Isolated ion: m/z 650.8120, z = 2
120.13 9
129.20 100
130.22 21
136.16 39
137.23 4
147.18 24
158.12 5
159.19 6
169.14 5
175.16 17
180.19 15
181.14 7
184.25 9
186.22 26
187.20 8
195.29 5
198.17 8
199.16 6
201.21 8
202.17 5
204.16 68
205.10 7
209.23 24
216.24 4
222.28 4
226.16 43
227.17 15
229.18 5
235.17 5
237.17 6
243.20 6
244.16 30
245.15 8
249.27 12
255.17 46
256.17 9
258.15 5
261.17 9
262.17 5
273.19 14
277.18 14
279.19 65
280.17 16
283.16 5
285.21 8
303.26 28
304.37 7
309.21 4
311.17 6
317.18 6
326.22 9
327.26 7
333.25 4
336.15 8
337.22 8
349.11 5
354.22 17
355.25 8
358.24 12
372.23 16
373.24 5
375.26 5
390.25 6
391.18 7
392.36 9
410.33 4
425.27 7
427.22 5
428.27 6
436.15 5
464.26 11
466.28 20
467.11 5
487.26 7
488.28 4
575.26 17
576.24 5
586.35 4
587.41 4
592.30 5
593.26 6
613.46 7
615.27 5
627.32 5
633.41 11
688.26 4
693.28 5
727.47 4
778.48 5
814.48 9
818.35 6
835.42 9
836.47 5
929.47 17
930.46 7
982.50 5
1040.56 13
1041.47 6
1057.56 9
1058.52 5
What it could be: {"DKQDSNFYVGK": "99%"}
Intensity explained: 45%
Bond coverage: 9 of 10
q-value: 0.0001
From protein: Large ribosomal subunit protein eL33 (409599, A0A7M7GNK6)
Protein positions: 69-79
Residues whose order the peaks leave open: D1-K2
Peak labels:
* 147.18 = y1
* 204.16 = y2
* 303.26 = y3
* 466.28 = y4
* 613.46 = y5
* 727.47 = y6
* 814.48 = y7
* 929.47 = y8
* 1057.56 = y9
* 244.16 = b2
* 372.23 = b3
* 487.26 = b4
* 688.26 = b6
* 835.42 = b7
* 129.20 = y1-H2O
* 186.22 = y2-H2O
* 285.21 = y3-H2O
* 226.16 = b2-H2O
* 354.22 = b3-H2O
* 818.35 = b7-NH3
* 216.24 = a2
* 120.13 = immonium F
* 136.16 = immonium Y
* 373.24 = b3 13C
* 467.11 = y4 13C
* 836.47 = b7 13C
* 930.46 = y8 13C
* 1058.52 = y9 13C

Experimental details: Origin (species): Apis mellifera. Sample conditions: material: hemocytes; extract: cell-surface tryptic shaving peptides. Peptides were produced with trypsin as the protease. Precursors were fragmented using HCD; instrument: Orbitrap Exploris 240. The fragment scans are low resolution (about ±0.5 m/z).